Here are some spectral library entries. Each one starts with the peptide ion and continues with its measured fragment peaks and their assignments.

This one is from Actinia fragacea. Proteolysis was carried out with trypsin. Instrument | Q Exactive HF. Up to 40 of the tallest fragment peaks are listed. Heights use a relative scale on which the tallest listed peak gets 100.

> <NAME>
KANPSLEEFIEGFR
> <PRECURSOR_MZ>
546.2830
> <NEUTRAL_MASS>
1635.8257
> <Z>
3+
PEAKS
1. [120.0807,100] [immonium F]
2. [508.2500,93] [y(4)]
3. [379.2076,56] [y(3)]
4. [621.3338,50] [y(5)]
5. [869.4351,37] [b(8)]
6. [102.0551,35] [immonium E]
7. [768.4011,30] [y(6)]
8. [1016.5023,20] [b(9)]
9. [740.3919,19] [b(7)]
10. [175.1186,18] [y(1)]
11. [611.3494,18] [b(6)]
12. [897.4426,16] [y(7)]
13. [302.1528,13]
14. [210.1413,12]
15. [233.1641,12] [int FI-CO]
16. [314.1817,10] [b(3)]
17. [490.2407,9] [y(4)-H2O]
18. [243.1333,9] [int LE]
19. [158.0924,9] [y(1)-NH3]
20. [498.2656,8] [b(5)]
21. [387.2412,7]
22. [241.0810,6] [int EE-H2O]
23. [480.2552,6] [b(5)-H2O]
24. [1026.4858,6] [y(8)]
25. [129.1021,6]
26. [245.1309,6]
27. [261.1592,6] [int FI]
28. [879.4410,5] [y(7)-H2O]
29. [435.2217,5] [b(8)++]
30. [556.2607,5] [int PSLEE]
31. [322.1867,5] [y(2)]
32. [259.0922,4] [int EE]
33. [143.1176,4]
34. [455.1199,4]
35. [851.4219,4] [b(8)-H2O]
36. [217.1364,4]
37. [171.1121,4]
38. [305.1615,4] [y(2)-NH3]
39. [427.2182,4] [int PSLE]
40. [215.1389,4] [int LE-CO]
ID confidence: high, 99%

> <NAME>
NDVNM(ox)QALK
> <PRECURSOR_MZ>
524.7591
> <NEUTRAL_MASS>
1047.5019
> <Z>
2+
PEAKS
1. [147.1122,100] [y(1)]
2. [230.0762,91] [b(2)]
3. [129.1019,78] [y(1)-H2O]
4. [175.1184,68]
5. [110.0711,67]
6. [210.8963,65]
7. [202.0819,53] [a(2)]
8. [720.3683,52] [y(6)]
9. [248.1598,36]
10. [245.1234,35]
11. [130.0857,35] [y(1)-NH3]
12. [507.2540,33]
13. [235.1433,33]
14. [506.2612,32]
15. [184.0710,30]
16. [136.0752,25]
17. [755.4353,24] [y(7)-CH4SO]
18. [656.3708,23] [y(6)-CH4SO]
19. [329.1443,23] [b(3)]
20. [606.3276,22] [y(5)]
21. [819.4420,21] [y(7)]
22. [331.2323,21] [y(3)]
23. [799.3311,20]
24. [223.1547,19]
25. [846.1996,19]
26. [244.1655,18]
27. [542.3276,18] [y(5)-CH4SO]
28. [587.7949,18]
29. [429.4437,18]
30. [230.1482,18] [y(4)++]
31. [423.9985,18]
32. [634.1902,17]
33. [267.0954,17]
34. [129.0654,16]
35. [258.2175,16]
36. [542.3796,16]
37. [158.0920,16]
38. [245.4875,15]
39. [127.0783,15]
40. [108.9954,14]
ID confidence: high, 99%

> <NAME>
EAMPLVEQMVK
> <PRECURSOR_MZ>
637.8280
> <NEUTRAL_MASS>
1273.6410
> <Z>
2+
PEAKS
1. [943.5248,100] [y(8)]
2. [201.0864,75] [b(2)]
3. [104.0529,56] [immonium M]
4. [472.2664,51] [y(8)++]
5. [733.3891,50] [y(6)]
6. [855.4484,43]
7. [245.0762,34]
8. [173.0917,31] [a(2)]
9. [183.1488,30] [int PL-CO]
10. [724.4083,29]
11. [421.2433,29]
12. [846.4707,29] [y(7)]
13. [136.0753,27]
14. [634.3211,27] [y(5)]
15. [217.0813,23]
16. [611.3230,23]
17. [393.2481,23]
18. [211.1434,22] [int PL]
19. [159.0913,20]
20. [120.0807,19]
21. [510.2772,18]
22. [249.1592,18]
23. [183.0760,17] [b(2)-H2O]
24. [698.3507,17] [int PLVEQM]
25. [147.1124,16] [y(1)]
26. [175.1183,14]
27. [185.1645,14]
28. [129.1019,13] [y(1)-H2O]
29. [130.0649,13]
30. [598.2678,12]
31. [110.0714,12]
32. [567.3124,11] [int PLVEQ]
33. [439.2536,11] [int PLVE]
34. [294.1799,10]
35. [505.2785,10] [y(4)]
36. [358.1595,9]
37. [303.2017,9]
38. [277.1538,9]
39. [310.2115,9] [int PLV]
40. [314.1160,8] [b(3)-H2O]
ID confidence: high, 99%

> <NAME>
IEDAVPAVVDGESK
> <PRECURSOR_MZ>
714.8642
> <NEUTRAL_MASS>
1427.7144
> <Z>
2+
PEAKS
1. [901.4603,100] [y(9)]
2. [358.1598,23] [b(3)]
3. [429.1970,21] [b(4)]
4. [316.1131,15] [int EDA]
5. [243.1334,15] [b(2)]
6. [415.1815,14] [int EDAV]
7. [215.1386,12] [a(2)]
8. [420.2080,12] [y(4)]
9. [1186.5948,10] [y(12)]
10. [634.3019,9] [y(6)]
11. [535.2348,9] [y(5)]
12. [286.1389,8] [int DAV]
13. [268.1651,7] [int AVP]
14. [482.2594,7] [int PAVVD]
15. [500.2701,6] [a(5)]
16. [401.2021,5] [a(4)]
17. [1000.5388,5]
18. [733.3712,5] [y(7)]
19. [999.4612,5]
20. [668.3245,5]
21. [883.4497,5] [y(9)-H2O]
22. [120.0807,4]
23. [169.0968,4] [int PA]
24. [187.0709,4] [int DA]
25. [367.2325,4] [int VPAV]
26. [369.1761,4]
27. [234.1446,4] [y(2)]
28. [387.1848,3]
29. [451.2346,3] [y(9)++]
30. [569.2546,3]
31. [298.1026,3] [int EDA-H2O]
32. [804.4105,3] [y(8)]
33. [528.2643,3] [b(5)]
34. [397.1696,3]
35. [1071.5680,3] [y(11)]
36. [998.4565,3]
37. [129.1022,3] [y(1)-H2O]
38. [502.2484,3]
39. [399.2224,3]
40. [483.2404,3]
ID confidence: high, 99%